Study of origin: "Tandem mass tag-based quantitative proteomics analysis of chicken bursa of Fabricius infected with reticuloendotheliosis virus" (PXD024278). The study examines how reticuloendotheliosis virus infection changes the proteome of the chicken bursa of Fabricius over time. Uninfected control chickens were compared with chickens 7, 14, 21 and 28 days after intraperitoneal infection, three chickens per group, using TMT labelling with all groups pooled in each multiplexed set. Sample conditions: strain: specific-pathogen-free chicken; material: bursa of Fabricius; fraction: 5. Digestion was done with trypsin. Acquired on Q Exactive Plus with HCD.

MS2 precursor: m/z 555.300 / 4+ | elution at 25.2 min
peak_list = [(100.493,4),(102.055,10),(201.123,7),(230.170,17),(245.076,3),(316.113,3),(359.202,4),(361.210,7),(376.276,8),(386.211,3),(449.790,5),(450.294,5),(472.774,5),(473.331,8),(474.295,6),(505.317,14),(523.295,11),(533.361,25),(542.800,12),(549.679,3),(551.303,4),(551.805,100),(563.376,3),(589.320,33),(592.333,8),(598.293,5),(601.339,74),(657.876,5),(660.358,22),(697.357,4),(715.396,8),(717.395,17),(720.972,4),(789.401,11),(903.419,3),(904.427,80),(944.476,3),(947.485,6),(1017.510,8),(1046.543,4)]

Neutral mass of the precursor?
From (m/z − 1.00728) × 4 we get 2217.171 Da.

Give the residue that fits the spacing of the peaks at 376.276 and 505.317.
Subtraction gives 129.041, which matches the residue mass of glutamate (E) (129.043).

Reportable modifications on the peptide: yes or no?
Yes, it carries a TMT 6/10/11-plex tag on the N-terminus and a TMT 6/10/11-plex tag on K16.

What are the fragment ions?
376.276 = y1; 505.317 = y2; 717.395 = y4; 359.202 = y4 2+; 472.774 = y6 2+; 523.295 = y7 2+; 551.805 = y8 2+; 601.339 = y9 2+; 657.876 = y10 2+; 715.396 = y11 2+; 361.210 = b1; 474.295 = b2; 589.320 = b3; 660.358 = b4; 789.401 = b5; 904.427 = b6; 1017.510 = b7; 542.800 = y8-H2O 2+; 592.333 = y9-H2O 2+; 245.076 = int ED; 316.113 = int DAE; 386.211 = int GTAR; 102.055 = Imm-E; 230.170 = tag ion

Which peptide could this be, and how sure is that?
(+229.16)-MLDAEDIVGTARPDEK(+229.16) (confident)

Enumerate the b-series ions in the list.
b1, b2, b3, b4, b5, b6 and b7.